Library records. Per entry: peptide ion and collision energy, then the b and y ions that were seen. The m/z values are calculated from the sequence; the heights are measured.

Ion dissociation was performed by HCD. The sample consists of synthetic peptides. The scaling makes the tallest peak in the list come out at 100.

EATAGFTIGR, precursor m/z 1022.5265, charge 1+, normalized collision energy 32
* 175.1190; 87 (y1)
* 232.1404; 22 (y2)
* 302.1347; 28 (b3)
* 345.2245; 26 (y3)
* 373.1718; 13 (b4)
* 430.1932; 31 (b5)
* 446.2722; 18 (y4)
* 577.2617; 19 (b6)
* 593.3406; 16 (y5)
* 678.3093; 33 (b7)
* 721.3992; 29 (y7)
* 893.4839; 100 (y9)

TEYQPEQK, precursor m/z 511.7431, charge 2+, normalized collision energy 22
* 147.1128; 7 (y1)
* 231.0975; 78 (b2)
* 394.1609; 4 (b3)
* 396.6980; 7 (y6++)
* 501.2667; 46 (y4)
* 522.2195; 11 (b4)
* 629.3253; 17 (y5)
* 792.3887; 100 (y6)

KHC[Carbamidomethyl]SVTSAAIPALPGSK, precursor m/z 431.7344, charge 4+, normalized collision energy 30
* 147.1128; 13 (y1)
* 194.6132; 14 (y4++)
* 234.1448; 8 (y2)
* 266.1612; 3 (b2)
* 291.1663; 12 (y3)
* 335.2001; 64 (y7++)
* 388.2191; 100 (y4)
* 400.6896; 9 (b7++)
* 436.2082; 29 (b8++)
* 471.7267; 32 (b9++)
* 501.3031; 19 (y5)
* 528.2687; 9 (b10++)
* 572.3402; 21 (y6)
* 576.7952; 2 (b11++)
* 612.2922; 2 (b5)
* 669.3930; 61 (y7)
* 713.3399; 2 (b6)
* 800.3719; 5 (b7)
* 871.4091; 13 (b8)
* 942.4462; 27 (b9)
* 1055.5303; 9 (b10)

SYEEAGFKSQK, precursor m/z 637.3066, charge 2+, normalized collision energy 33
* 147.1128; 17 (y1)
* 251.1026; 100 (b2)
* 275.1714; 5 (y2)
* 319.1870; 1 (y5++)
* 347.6978; 2 (y6++)
* 362.2034; 36 (y3)
* 380.1452; 34 (b3)
* 383.2163; 8 (y7++)
* 447.7376; 7 (y8++)
* 490.2984; 21 (y4)
* 509.1878; 11 (b4)
* 512.2589; 26 (y9++)
* 580.2249; 2 (b5)
* 593.7906; 13 (y10++)
* 694.3882; 51 (y6)
* 765.4254; 51 (y7)
* 784.3148; 2 (b7)
* 894.4680; 37 (y8)
* 912.4098; 1 (b8)
* 999.4418; 2 (b9)
* 1023.5106; 42 (y9)
* 1127.5004; 2 (b10)
* 1186.5739; 1 (y10)

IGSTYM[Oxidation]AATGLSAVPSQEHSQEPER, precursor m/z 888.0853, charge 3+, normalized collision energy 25
* 171.1128; 5 (b2)
* 175.1190; 5 (y1)
* 258.1448; 5 (b3)
* 359.1925; 4 (b4)
* 401.2143; 13 (y3)
* 441.7068; 5 (y7++)
* 506.2281; 3 (y8++)
* 522.2559; 5 (b5)
* 530.2569; 3 (y4)
* 613.7734; 2 (y10++)
* 658.3155; 3 (y5)
* 662.2998; 100 (y11++)
* 669.2913; 6 (b6)
* 711.8340; 12 (y12++)
* 740.3284; 6 (b7)
* 745.3475; 9 (y6)
* 747.3526; 12 (y13++)
* 790.8686; 23 (y14++)
* 811.3655; 7 (b8)
* 847.4106; 9 (y15++)
* 875.9214; 31 (y16++)
* 882.4064; 48 (y7)
* 912.4131; 5 (b9)
* 926.4452; 32 (y17++)
* 961.9637; 29 (y18++)
* 969.4346; 5 (b10)
* 997.4823; 27 (y19++)
* 1011.4490; 4 (y8)
* 1071.0000; 22 (y20++)
* 1082.5187; 6 (b11)
* 1131.5208; 1 (b22++)
* 1139.5076; 2 (y9)
* 1152.5317; 13 (y21++)
* 1169.5507; 3 (b12)
* 1203.0555; 2 (y22++)
* 1226.5397; 4 (y10)
* 1240.5878; 5 (b13)
* 1275.0823; 3 (y24++)
* 1323.5924; 59 (y11)
* 1339.6562; 6 (b14)
* 1422.6608; 3 (y12)
* 1493.6979; 1 (y13)
* 1580.7300; 2 (y14)

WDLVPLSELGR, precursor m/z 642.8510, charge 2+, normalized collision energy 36
* 175.1190; 7 (y1)
* 302.1135; 50 (b2)
* 345.2245; 4 (y3)
* 386.2216; 2 (y7++)
* 415.1976; 19 (b3)
* 561.2991; 7 (y5)
* 674.3832; 4 (y6)
* 771.4359; 100 (y7)
* 870.5043; 13 (y8)
* 983.5884; 11 (y9)
* 1098.6154; 5 (y10)

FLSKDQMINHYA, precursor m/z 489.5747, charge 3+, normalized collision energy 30
* 253.1183; 48 (y2)
* 261.1598; 34 (b2)
* 309.1557; 3 (y5++)
* 348.1918; 10 (b3)
* 360.1898; 3 (b6++)
* 390.1772; 43 (y3)
* 504.2201; 50 (y4)
* 560.2662; 29 (y9++)
* 591.3137; 3 (b5)
* 603.7822; 100 (y10++)
* 607.8030; 4 (b10++)
* 617.3042; 38 (y5)
* 660.3243; 36 (y11++)
* 719.3723; 17 (b6)
* 748.3447; 24 (y6)
* 850.4128; 8 (b7)
* 876.4033; 12 (y7)
* 991.4302; 48 (y8)
* 1077.5398; 4 (b9)
* 1119.5251; 4 (y9)
* 1206.5571; 3 (y10)

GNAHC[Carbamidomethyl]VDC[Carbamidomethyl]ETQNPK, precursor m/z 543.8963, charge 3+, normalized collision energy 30
* 147.1128; 7 (y1)
* 172.0717; 12 (b2)
* 244.1656; 38 (y2)
* 294.1610; 9 (y5++)
* 358.2085; 22 (y3)
* 377.6505; 20 (b7++)
* 380.1677; 7 (b4)
* 438.6976; 16 (y7++)
* 457.6658; 6 (b8++)
* 486.2671; 33 (y4)
* 540.1984; 9 (b5)
* 572.7109; 8 (b10++)
* 587.3148; 100 (y5)
* 639.2668; 21 (b6)
* 716.3574; 52 (y6)
* 729.8087; 7 (y12++)
* 754.2937; 47 (b7)
* 876.3880; 23 (y7)

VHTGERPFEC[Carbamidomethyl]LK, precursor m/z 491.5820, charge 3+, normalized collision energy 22
* 147.1128; 2 (y1)
* 237.1346; 31 (b2)
* 260.1969; 1 (y2)
* 338.1823; 4 (b3)
* 340.6774; 2 (b6++)
* 397.1993; 1 (y6++)
* 420.2275; 1 (y3)
* 475.2498; 1 (y7++)
* 524.2463; 1 (b5)
* 527.2593; 1 (b9++)
* 539.7711; 1 (y8++)
* 549.2701; 1 (y4)
* 568.2819; 12 (y9++)
* 607.2746; 2 (b10++)
* 618.8057; 100 (y10++)
* 663.8166; 2 (b11++)
* 687.3351; 5 (y11++)
* 793.3913; 1 (y6)

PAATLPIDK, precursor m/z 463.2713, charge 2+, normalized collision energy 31
* 147.1128; 13 (y1)
* 169.0972; 58 (b2)
* 240.1343; 24 (b3)
* 262.1397; 32 (y2)
* 341.1819; 13 (b4)
* 375.2238; 4 (y3)
* 454.2660; 31 (b5)
* 472.2766; 100 (y4)
* 551.3188; 3 (b6)
* 585.3607; 16 (y5)
* 686.4083; 25 (y6)
* 757.4454; 82 (y7)
* 779.4298; 3 (b8)
* 828.4825; 81 (y8)